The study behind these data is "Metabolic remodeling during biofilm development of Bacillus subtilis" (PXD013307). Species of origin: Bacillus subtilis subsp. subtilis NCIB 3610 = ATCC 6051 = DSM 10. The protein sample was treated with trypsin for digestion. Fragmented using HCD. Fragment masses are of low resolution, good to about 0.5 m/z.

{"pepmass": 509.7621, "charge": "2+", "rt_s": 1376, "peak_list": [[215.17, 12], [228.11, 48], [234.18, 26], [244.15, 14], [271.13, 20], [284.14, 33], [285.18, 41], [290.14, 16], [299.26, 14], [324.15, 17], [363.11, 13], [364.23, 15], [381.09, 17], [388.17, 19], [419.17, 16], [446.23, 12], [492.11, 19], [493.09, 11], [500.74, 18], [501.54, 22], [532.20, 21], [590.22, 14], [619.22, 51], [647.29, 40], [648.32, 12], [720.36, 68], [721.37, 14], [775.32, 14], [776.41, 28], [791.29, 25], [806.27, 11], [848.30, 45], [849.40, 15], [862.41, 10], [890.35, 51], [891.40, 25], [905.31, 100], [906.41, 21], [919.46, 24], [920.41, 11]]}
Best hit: LGGATSLEDR (prob. 0.99)
Calculated mass: 1017.5091 Da | Error: +0.5 ppm | Explained intensity: 48% | Bond coverage: 8 of 9 | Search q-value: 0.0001 | Order not shown by the fragments: D9-R10
Fragment matches:
| m/z | ion |
|---|---|
| 290.14 | y2 |
| 419.17 | y3 |
| 532.20 | y4 |
| 619.22 | y5 |
| 720.36 | y6 |
| 791.29 | y7 |
| 848.30 | y8 |
| 905.31 | y9 |
| 228.11 | b3 |
| 271.13 | a4 |
| 500.74 | prec-H2O 2+ |
| 721.37 | y6 isotope |
| 849.40 | y8 isotope |
| 906.41 | y9 isotope |